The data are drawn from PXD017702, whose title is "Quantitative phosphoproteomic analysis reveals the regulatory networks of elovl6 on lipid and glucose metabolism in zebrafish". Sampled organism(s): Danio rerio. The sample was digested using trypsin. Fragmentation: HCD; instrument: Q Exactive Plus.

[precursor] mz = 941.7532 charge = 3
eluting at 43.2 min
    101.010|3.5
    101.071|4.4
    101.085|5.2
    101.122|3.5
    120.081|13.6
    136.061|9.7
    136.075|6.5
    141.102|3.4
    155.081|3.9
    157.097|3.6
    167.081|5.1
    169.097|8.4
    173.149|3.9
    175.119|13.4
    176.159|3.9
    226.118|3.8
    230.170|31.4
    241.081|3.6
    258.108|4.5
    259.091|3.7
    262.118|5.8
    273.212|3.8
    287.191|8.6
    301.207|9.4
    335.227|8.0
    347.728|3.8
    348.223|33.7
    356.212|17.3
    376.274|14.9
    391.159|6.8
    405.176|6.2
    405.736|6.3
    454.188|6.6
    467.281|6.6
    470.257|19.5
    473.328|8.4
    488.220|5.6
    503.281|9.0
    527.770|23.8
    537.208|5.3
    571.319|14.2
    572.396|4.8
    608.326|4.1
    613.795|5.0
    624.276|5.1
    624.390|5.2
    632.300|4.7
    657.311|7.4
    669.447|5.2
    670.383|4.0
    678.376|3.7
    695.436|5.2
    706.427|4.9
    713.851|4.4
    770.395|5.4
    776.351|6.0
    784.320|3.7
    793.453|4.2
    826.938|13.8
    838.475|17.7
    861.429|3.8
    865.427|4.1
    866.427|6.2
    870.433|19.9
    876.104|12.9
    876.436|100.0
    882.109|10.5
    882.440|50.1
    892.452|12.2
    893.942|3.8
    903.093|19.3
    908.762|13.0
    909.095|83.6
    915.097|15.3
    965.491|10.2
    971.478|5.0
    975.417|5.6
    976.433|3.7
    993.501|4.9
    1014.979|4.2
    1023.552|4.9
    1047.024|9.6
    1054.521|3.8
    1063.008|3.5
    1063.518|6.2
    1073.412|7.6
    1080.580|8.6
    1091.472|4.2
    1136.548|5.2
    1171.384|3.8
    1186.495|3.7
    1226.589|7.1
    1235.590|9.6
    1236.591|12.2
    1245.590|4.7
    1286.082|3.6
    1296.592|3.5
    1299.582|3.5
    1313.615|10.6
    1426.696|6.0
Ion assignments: {"175.119": "y1", "695.436": "y3", "348.223": "y3++", "405.736": "y4++", "470.257": "y5++", "527.770": "y6++", "1226.589": "y8", "613.795": "y8++", "1313.615": "y9", "657.311": "y9++", "1426.696": "y10", "713.851": "y10++", "770.395": "y11++", "826.938": "y12++", "971.478": "y15++", "287.191": "b1", "454.188": "b2", "1171.384": "b9", "1296.592": "y9-NH3", "1063.008": "y18-H3PO4++", "1136.548": "y19-H3PO4++", "356.212": "b2-H3PO4", "503.281": "b3-H3PO4", "784.320": "b6-H3PO4", "1073.412": "b9-H3PO4", "1186.495": "b10-H3PO4", "1299.582": "b11-H3PO4", "909.095": "precursor-H3PO4+++", "262.118": "int FGG", "120.081": "F immonium", "136.075": "Y immonium", "230.170": "tag ion", "1063.518": "y18-H3PO4++ 13C"}
Sequences that fit:
- (tmt)-GS(ph)FGGS(ph)SSDILLSGDDEDYK(tmt)R (probable)
- (tmt)-GS(ph)FGGSS(ph)SDILLSGDDEDYK(tmt)R (outside chance)
Mods: a TMT 6/10/11-plex tag on the N-terminus, phosphorylation on S2, phosphorylation on S6 and a TMT 6/10/11-plex tag on K20; Mass error: -2.7 ppm; Intensity explained: 39%; Backbone bonds with an ion: 13 of 20; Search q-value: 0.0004; From protein: AHNAK nucleoprotein (ahnak, F1QZ50); Residues: 110-130; Neutral mass: 2822.238 Da; Order not fixed by the main ion series: F3-S6, S7-D9, G14-D15, Y19-K20